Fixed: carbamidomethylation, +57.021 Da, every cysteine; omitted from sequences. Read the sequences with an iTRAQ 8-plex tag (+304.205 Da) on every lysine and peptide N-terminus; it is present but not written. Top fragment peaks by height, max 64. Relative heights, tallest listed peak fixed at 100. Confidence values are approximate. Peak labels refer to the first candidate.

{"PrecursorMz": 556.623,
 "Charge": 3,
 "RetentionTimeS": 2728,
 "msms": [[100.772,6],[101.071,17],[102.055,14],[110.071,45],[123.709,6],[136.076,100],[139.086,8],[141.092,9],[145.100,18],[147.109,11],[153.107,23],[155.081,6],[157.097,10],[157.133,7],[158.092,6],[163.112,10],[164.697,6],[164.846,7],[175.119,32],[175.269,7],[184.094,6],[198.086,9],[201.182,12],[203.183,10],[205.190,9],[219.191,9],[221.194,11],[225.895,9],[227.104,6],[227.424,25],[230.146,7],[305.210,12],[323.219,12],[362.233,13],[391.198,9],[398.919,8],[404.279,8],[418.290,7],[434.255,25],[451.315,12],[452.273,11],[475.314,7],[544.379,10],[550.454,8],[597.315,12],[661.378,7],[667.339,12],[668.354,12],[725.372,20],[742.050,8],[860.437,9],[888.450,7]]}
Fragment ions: 175.119: y(1) +R | 391.198: y(3) +SE | 667.339: y(5) +LY | 434.255: b(1) +E | 597.315: b(2) +Y | 668.354: b(3) +A | 725.372: b(4) +G | 888.450: b(5) +Y | 158.092: y(1)-NH3 | 102.055: E immonium | 136.076: Y immonium | 305.210: intact tag
Potential peptides:
#1 EYAGYLLYSER (very high, 99%)
Modified residues: only the fixed ones
Elemental formula: C70[13C]7H114N17[15N]O23
Calculated monoisotopic mass: 1666.8509 Da
Matched intensity: 38%
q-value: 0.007
Order taken from the database: L7-Y8, S9-E10

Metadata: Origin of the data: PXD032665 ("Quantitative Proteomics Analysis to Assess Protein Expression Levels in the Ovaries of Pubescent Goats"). The origin of the sample is Capra hircus. Sample conditions: strain: Anhui white goat; material: ovary; itraq mix: prepubertal and pubertal ovaries. Proteins were digested with trypsin. Mass spectrometer: Q Exactive HF.